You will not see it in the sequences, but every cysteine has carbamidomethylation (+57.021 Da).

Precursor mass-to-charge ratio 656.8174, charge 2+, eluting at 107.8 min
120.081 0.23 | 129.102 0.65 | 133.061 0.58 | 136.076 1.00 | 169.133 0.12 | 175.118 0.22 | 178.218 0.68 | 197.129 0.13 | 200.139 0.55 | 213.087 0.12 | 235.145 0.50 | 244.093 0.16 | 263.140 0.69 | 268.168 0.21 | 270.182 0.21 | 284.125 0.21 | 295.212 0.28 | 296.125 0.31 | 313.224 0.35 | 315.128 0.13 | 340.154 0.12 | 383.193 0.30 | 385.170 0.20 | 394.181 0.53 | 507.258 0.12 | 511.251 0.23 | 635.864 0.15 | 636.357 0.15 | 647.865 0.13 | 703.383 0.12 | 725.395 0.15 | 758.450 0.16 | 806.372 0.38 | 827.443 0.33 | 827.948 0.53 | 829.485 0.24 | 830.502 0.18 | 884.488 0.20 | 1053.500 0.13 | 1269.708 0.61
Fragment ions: y1 = 133.061; y2 = 296.125; y7 = 806.372; b2 = 263.140; b3 = 394.181; b4 = 507.258; b6 = 703.383; a2 = 235.145; internal-PVA = 268.168; internal-PVAD = 383.193; internal-PVADQ = 511.251; immonium Y = 136.076
Best hit: YVMLPVADQYN, probability 0.99
Modifications: none; Monoisotopic mass: 1311.6169 Da; Mass error: +2.5 ppm; Bonds covered: 6 of 10; Precursor neutral mass: 1311.620 Da; Stretches of unproven order: Y1-V2, P5-V6, A7-Q9

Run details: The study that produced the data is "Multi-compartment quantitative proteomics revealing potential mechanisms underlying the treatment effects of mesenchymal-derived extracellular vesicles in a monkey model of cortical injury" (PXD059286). organism=Macaca mulatta. Experimental condition: material: depleted plasma; health: cortical injury of primary motor cortex; time: 14 days after injury (before second infusion). Proteins were cut into peptides with trypsin. Spectra were recorded on Orbitrap Fusion Lumos using HCD fragmentation.